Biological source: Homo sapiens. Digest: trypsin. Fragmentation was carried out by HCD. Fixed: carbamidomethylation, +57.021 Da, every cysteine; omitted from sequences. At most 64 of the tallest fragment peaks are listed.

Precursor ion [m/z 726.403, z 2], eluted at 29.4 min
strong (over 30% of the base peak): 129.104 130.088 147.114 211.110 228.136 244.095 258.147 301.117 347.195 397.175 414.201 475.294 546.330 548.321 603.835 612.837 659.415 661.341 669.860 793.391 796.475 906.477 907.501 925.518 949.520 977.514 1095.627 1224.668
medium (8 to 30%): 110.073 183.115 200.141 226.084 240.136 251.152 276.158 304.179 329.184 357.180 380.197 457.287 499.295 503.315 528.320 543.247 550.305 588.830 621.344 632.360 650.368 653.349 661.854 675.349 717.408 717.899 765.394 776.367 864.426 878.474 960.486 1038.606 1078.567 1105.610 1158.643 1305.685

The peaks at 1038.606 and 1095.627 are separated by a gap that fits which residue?
The gap comes to 57.021. The residue that fits is glycine (G), residue mass 57.021.

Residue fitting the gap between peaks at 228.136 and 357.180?
The spacing comes out at 129.044. That corresponds to glutamate (E), residue mass 129.043.

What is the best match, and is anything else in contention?
* INEGLEHLAKAEK (very high, 99%)

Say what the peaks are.
m/z 347.195: y3
m/z 796.475: y7
m/z 546.330: y5
m/z 669.860: y12++
m/z 129.104: y1-H2O
m/z 1095.627: y10
m/z 925.518: y8
m/z 228.136: b2
m/z 659.415: y6
m/z 244.095: int(NE)
m/z 258.147: y2-H2O
m/z 977.514: b9
m/z 548.321: y10++
m/z 475.294: y4
m/z 301.117: int(NEG)
m/z 793.391: b7
m/z 907.501: y8-H2O
m/z 147.114: y1
m/z 906.477: b8
m/z 612.837: y11++
m/z 603.835: y11-H2O++
m/z 661.341: y12-NH3++
m/z 1224.668: y11
m/z 397.175: b4-NH3
m/z 414.201: b4
m/z 130.088: y1-NH3
m/z 211.110: b2-NH3
m/z 949.520: a9
m/z 1158.643: b11-H2O
m/z 357.180: b3
m/z 251.152: int(HL)
m/z 276.158: y2
m/z 1038.606: y9
m/z 329.184: a3
m/z 653.349: b12++
m/z 380.197: int(LEH)
m/z 226.084: int(NE-H2O)
m/z 1305.685: b12
m/z 200.141: a2
m/z 110.073: imm(H)
m/z 765.394: a7
m/z 776.367: b7-NH3
m/z 528.320: y5-H2O
m/z 588.830: b11++
m/z 960.486: b9-NH3
m/z 1105.610: b10

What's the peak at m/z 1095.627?
The m/z 1095.627 peak is y10, meaning the last 10 residues (GLEHLAKAEK), charge 1+.

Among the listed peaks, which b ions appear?
b2, b3, b4, b7, b8, b9, b10, b11 and b12.

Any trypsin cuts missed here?
The enzyme failed to cut after K10, giving a count of 1.

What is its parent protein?
Gamma-soluble NSF attachment protein (NAPG, Q99747), residues 6 to 18.